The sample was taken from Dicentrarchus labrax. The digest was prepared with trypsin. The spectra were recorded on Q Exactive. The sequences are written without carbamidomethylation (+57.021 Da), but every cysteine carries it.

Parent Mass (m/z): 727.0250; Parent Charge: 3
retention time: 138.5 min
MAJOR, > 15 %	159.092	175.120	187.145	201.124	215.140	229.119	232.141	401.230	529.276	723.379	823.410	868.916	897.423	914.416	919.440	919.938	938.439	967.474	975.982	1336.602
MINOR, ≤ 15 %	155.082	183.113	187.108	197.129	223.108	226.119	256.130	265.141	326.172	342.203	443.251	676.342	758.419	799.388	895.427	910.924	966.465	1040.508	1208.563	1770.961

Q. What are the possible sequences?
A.
1. VELTPFRPWDDFFPGAER (99%)

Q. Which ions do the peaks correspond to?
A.
155.082	internal PG
159.092	W immonium
175.120	y1
187.145	internal LT-CO
197.129	internal LT-H2O
201.124	a2
215.140	internal LT
226.119	internal PGA
229.119	b2
265.141	y5^2
342.203	b3
401.230	internal PFR
443.251	b4
529.276	y5
676.342	y6
799.388	internal PFRPWD
823.410	y7
868.916	y14^2
910.924	y15-NH3^2
919.440	y15^2
919.938	y15^2 isotope
938.439	y8
967.474	y16-NH3^2
975.982	y16^2
1040.508	y17^2
1336.602	y11

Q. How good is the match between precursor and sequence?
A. Computed m/z 727.0251, giving -0.1 ppm error.

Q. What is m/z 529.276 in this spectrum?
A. m/z 529.276 is assigned as y5, that is, the last 5 residues (PGAER), charge 1+.